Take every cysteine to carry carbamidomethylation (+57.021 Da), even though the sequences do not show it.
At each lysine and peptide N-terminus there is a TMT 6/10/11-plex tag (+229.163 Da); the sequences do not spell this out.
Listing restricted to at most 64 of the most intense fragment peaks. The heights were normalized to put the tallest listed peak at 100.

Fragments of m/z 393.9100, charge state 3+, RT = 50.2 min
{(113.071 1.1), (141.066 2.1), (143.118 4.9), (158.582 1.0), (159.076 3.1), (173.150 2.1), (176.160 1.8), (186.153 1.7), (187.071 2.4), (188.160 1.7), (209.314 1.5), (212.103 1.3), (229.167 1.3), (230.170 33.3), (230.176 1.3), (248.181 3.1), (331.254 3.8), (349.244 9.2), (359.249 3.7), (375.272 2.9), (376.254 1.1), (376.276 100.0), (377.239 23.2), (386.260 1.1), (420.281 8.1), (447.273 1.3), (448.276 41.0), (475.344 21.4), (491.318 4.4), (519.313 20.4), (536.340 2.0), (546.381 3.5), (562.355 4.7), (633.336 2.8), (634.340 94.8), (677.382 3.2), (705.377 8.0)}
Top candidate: FAADAVK (confidence 99%)
Modified residues: only the fixed ones
Molecular formula: C49[13C]8H92N10[15N]2O14
Error: +1.4 ppm
Matched intensity: 90%
Bonds covered: 6 of 6
Precursor neutral mass: 1178.708 Da
Order not shown by the fragments: none
Fragment annotation: int AD-CO = 159.076, int AD = 187.071, intact tag = 230.170, a1 = 349.244, y1-NH3 = 359.249, y1 = 376.276, b1 = 377.239, a2 = 420.281, b2 = 448.276, y2 = 475.344, a3 = 491.318, b3 = 519.313, y3 = 546.381, b4 = 634.340, a5 = 677.382, b5 = 705.377

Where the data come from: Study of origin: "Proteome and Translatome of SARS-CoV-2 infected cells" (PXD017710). Species: Homo sapiens. Sample conditions: run type: fraction series; material: cells; fraction: 5. The protease here was trypsin. Fragmentation by HCD; spectra measured on Q Exactive HF.